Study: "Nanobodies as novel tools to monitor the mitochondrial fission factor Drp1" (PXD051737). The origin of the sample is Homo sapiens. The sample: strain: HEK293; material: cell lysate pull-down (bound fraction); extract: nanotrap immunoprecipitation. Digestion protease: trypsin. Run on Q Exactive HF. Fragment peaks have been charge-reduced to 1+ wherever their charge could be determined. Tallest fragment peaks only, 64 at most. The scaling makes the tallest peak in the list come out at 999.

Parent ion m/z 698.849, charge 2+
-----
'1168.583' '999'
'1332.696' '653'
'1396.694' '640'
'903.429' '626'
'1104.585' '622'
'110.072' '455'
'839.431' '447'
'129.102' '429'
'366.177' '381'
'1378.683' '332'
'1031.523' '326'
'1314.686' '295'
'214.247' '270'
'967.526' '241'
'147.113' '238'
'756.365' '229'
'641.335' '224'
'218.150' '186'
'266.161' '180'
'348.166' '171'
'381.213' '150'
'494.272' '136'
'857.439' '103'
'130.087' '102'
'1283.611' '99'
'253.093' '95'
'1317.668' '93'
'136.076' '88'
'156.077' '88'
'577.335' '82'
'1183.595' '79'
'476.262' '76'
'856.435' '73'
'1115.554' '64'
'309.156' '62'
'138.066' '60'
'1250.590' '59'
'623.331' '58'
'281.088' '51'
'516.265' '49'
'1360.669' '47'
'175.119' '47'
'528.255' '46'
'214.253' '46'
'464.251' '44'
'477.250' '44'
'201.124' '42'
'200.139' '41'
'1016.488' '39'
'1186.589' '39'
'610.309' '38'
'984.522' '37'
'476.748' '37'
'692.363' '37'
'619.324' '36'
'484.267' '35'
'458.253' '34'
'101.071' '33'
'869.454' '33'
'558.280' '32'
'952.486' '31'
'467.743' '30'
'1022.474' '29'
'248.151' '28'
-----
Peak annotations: y1+ at 147.11, y2+ at 218.15, y3+ at 381.21, y7+ at 903.43, y8+ at 1031.52, y8++ at 516.27, y9+ at 1168.58, y10+ at 1283.61, b3+ at 366.18, b4+ at 494.27, b5+ at 641.34, b6+ at 756.37, b7+ at 869.45, b8+ at 1016.49, b10+ at 1250.59, y1-H2O+ at 129.10, y1-NH3+ at 130.09, y2-H2O+ at 200.14, y4-CH4SO+ at 464.25, y5-CH4SO+ at 577.34, y6-CH4SO+ at 692.36, y7-CH4SO+ at 839.43, y8-CH4SO+ at 967.53, y8-CH4SO++ at 484.27, y9-CH4SO+ at 1104.59, b3-H2O+ at 348.17, b4-H2O+ at 476.26, b4-NH3+ at 477.25, b5-H2O+ at 623.33, b8-CH4SO+ at 952.49, b9-CH4SO+ at 1115.55, b10-CH4SO+ at 1186.59, a2+ at 201.12, prec+ at 1396.69, internal-DH at 253.09, internal-HK at 266.16, internal-DHKF at 528.26, imm H at 110.07, imm Y at 136.08
Sequence: LDHKFDLM[Oxidation]YAK
Certainty: 0.99
Not ruled out: none found
Modified residues: oxidation on M8 | Formula: C64H97N15O18S | Theoretical neutral mass: 1395.6857 Da | Intensity explained: 75% | Cleavages seen: 10 of 10 | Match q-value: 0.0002 | Measured neutral mass: 1395.683 Da | Order not fixed by the main ion series: none